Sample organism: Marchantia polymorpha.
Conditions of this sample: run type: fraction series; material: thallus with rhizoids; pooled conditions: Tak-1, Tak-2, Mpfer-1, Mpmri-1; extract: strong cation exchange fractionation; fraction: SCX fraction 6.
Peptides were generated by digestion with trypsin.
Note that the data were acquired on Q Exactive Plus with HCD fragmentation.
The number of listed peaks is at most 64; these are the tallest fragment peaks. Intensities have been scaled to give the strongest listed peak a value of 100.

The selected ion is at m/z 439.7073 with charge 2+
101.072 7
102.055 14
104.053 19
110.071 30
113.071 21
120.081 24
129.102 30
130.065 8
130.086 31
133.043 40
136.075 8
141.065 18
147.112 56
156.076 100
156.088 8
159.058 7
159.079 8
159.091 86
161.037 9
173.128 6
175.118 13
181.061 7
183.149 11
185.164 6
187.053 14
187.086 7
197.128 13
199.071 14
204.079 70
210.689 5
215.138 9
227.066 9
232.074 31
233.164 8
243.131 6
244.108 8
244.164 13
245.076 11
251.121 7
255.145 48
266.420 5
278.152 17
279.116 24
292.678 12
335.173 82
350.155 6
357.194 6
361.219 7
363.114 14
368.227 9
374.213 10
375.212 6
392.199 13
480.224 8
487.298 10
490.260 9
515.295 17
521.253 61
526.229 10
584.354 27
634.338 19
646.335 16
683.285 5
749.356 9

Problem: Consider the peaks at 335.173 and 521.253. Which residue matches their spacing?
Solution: Measured gap 186.080 versus residue mass 186.079: a match to tryptophan (W).

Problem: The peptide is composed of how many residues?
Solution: Number of residues: 7.

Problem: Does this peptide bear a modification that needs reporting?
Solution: No, none to report.

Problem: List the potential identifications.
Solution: EDLWGMK 0.99

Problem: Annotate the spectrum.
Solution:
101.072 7 unknown
102.055 14 a1
104.053 19 Imm-M
110.071 30 unknown
113.071 21 unknown
120.081 24 unknown
129.102 30 y1-H2O
130.065 8 unknown
130.086 31 y1-NH3
133.043 40 unknown
136.075 8 unknown
141.065 18 unknown
147.112 56 y1
156.076 100 unknown
156.088 8 unknown
159.058 7 unknown
159.079 8 unknown
159.091 86 Imm-W
161.037 9 unknown
173.128 6 unknown
175.118 13 unknown
181.061 7 unknown
183.149 11 unknown
185.164 6 unknown
187.053 14 unknown
187.086 7 unknown
197.128 13 unknown
199.071 14 unknown
204.079 70 unknown
210.689 5 unknown
215.138 9 unknown
227.066 9 b2-H2O
232.074 31 unknown
233.164 8 unknown
243.131 6 unknown
244.108 8 unknown
244.164 13 unknown
245.076 11 b2
251.121 7 unknown
255.145 48 unknown
266.420 5 unknown
278.152 17 y2
279.116 24 unknown
292.678 12 unknown
335.173 82 y3
350.155 6 unknown
357.194 6 int(LWG)
361.219 7 unknown
363.114 14 unknown
368.227 9 unknown
374.213 10 unknown
375.212 6 unknown
392.199 13 unknown
480.224 8 unknown
487.298 10 unknown
490.260 9 unknown
515.295 17 unknown
521.253 61 y4
526.229 10 b4-H2O
584.354 27 unknown
634.338 19 y5
646.335 16 unknown
683.285 5 unknown
749.356 9 y6

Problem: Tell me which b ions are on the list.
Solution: b2.

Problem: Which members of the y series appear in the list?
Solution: y1, y2, y3, y4, y5 and y6.